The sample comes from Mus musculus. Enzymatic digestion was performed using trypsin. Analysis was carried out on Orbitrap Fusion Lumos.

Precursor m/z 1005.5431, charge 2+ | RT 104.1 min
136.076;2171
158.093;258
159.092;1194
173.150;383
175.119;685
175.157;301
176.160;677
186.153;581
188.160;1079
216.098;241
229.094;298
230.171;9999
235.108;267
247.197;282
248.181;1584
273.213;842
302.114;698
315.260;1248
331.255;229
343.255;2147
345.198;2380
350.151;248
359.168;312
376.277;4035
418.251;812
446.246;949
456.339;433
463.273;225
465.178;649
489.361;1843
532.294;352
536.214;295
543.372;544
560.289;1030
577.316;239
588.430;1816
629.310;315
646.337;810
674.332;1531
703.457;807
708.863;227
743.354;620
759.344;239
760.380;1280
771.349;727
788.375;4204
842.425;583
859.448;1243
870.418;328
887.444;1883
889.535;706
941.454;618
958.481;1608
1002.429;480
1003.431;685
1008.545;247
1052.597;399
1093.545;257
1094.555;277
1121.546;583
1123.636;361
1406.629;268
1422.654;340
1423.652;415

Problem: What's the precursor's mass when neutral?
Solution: (m/z − 1.00728) × 2 = 2009.072 Da.

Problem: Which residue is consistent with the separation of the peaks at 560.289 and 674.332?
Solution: Measured gap 114.043 versus residue mass 114.043: a match to asparagine (N).

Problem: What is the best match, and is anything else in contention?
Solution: [+229.1629]-DTNNNVAYWDVLK[+229.1629] 99%

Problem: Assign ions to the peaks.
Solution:
136.076 → imm. Y
159.092 → imm. W
216.098 → internal-TN
229.094 → internal-NN
230.171 → tag ion
235.108 → internal-AY
302.114 → internal-WD
345.198 → b1
350.151 → internal-YW
376.277 → y1
418.251 → a2
446.246 → b2
465.178 → internal-YWD
489.361 → y2
532.294 → a3
536.214 → internal-AYWD
560.289 → b3
588.430 → y3
646.337 → a4
674.332 → b4
703.457 → y4
760.380 → a5
771.349 → b5-NH3
788.375 → b5
859.448 → a6
870.418 → b6-NH3
887.444 → b6
889.535 → y5
941.454 → b7-NH3
958.481 → b7
1052.597 → y6
1093.545 → a8
1094.555 → a8 iso1
1121.546 → b8
1123.636 → y7
1422.654 → b10
1423.652 → b10 iso1